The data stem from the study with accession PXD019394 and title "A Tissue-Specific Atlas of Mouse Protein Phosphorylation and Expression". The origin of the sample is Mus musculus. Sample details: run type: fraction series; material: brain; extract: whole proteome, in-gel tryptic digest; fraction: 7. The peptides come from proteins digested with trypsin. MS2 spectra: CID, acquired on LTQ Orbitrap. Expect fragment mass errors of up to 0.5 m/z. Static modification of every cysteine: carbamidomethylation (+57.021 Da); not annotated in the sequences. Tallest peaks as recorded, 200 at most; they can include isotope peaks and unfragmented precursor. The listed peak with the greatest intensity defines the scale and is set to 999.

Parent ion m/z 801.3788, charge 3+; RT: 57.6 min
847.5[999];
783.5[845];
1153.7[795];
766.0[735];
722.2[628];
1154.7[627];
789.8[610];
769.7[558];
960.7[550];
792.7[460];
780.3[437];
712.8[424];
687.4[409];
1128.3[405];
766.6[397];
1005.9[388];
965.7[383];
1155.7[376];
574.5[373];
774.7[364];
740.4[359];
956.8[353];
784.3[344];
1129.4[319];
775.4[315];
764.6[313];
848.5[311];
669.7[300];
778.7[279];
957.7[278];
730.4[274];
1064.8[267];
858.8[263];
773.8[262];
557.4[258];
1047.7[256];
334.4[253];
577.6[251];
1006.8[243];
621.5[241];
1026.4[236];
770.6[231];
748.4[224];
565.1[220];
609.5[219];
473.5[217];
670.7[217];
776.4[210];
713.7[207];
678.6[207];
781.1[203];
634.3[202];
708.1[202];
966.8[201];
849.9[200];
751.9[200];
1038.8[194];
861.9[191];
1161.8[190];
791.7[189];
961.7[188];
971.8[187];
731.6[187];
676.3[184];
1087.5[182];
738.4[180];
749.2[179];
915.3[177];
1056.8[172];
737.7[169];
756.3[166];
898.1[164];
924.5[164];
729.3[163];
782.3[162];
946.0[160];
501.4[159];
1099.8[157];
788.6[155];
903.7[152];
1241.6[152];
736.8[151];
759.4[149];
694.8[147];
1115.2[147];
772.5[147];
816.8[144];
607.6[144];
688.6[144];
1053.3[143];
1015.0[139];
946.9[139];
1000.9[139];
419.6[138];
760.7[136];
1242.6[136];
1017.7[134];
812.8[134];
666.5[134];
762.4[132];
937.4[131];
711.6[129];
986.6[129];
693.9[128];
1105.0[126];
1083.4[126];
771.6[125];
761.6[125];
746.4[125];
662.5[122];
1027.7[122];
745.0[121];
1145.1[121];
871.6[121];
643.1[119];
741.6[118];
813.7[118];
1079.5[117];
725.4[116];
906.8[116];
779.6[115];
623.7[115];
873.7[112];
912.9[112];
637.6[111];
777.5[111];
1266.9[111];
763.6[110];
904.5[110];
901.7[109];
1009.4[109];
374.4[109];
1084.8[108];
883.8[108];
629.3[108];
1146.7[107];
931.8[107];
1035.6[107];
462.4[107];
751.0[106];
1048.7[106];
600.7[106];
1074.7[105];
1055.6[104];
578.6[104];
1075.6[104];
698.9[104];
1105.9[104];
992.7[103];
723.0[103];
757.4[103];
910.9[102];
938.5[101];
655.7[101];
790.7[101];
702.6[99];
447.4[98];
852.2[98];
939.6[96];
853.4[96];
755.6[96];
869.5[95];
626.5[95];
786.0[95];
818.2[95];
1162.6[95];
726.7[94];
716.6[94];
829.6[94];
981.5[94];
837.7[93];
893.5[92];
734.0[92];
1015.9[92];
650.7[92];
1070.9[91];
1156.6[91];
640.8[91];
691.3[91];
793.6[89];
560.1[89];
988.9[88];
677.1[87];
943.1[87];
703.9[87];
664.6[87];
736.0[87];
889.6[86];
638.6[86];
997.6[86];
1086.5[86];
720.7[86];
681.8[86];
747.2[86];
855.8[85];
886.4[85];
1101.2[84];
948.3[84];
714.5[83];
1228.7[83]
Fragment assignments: 374.4 is y3, 473.5 is y4, 574.5 is y5, 621.5 is b10++, 687.4 is y6, 688.6 is y6 isotope, 722.2 is b12++, 847.5 is y7, 848.5 is y7 isotope, 960.7 is y8, 961.7 is y8 isotope, 965.7 is b16++, 1047.7 is y9, 1048.7 is y9 isotope, 1064.8 is b18++, 1241.6 is b10, 1242.6 is b10 isotope
Best candidate: M[Oxidation]GFCTDREDINSLCLTVVQK
Certainty: 99%
Elemental formula: C99H164N28O35S3
Theoretical neutral mass: 2401.1076 Da
Intensity explained: 15%
Bonds covered: 9 of 19
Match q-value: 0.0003
Protein match: Hydroxymethylglutaryl-CoA synthase, cytoplasmic (Hmgcs1, Q8JZK9)
Residues: 56-75